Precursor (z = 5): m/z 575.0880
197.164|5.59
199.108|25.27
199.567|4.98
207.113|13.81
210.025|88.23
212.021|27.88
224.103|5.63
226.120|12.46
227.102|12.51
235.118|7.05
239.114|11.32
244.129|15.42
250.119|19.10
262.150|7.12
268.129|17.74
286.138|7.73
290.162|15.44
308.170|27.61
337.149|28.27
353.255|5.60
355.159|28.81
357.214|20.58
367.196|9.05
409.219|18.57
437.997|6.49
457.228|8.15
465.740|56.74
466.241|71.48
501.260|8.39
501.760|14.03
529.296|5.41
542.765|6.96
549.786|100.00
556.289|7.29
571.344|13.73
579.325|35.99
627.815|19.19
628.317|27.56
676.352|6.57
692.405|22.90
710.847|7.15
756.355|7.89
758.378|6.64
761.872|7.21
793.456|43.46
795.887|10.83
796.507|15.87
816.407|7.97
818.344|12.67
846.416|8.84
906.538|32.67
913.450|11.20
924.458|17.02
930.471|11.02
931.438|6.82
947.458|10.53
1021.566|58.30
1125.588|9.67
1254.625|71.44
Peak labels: 930.471 = y9, 465.740 = y9^2, 501.260 = y10^2, 549.786 = y11^2, 308.170 = b3, 409.219 = b4, 556.289 = b5, 1125.588 = b10, 1254.625 = b11, 627.815 = b11^2, 816.407 = y8-NH3, 913.450 = y9-NH3, 457.228 = y9-NH3^2, 290.162 = b3-H2O, 761.872 = b14-NH3^2, 226.120 = int AAT-H2O, 244.129 = int AAT, 268.129 = int PTS-H2O, 286.138 = int PTS, 628.317 = b11^2 M+1
Matches: {"GLHTFIRDNAEPTSSFPAPSAATGRDR": "90%"}
Precursor mass error: -0.8 ppm
Bond coverage: 8 of 26
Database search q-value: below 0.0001
Protein match: Uncharacterized protein (LtaPh_2719700, A0A640KKQ5)
Location: 52-78
Order not fixed by the main ion series: G1-H3, I6-A10, P12-F16, P19-R27

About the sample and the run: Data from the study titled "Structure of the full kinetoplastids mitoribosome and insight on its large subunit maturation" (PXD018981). Organisms in this study: Leishmania tarentolae and Trypanosoma cruzi cruzi. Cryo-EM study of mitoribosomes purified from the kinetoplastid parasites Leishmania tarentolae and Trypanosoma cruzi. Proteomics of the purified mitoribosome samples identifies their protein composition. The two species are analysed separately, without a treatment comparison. The enzyme used for digestion was trypsin. Mass spectrometer: Q Exactive.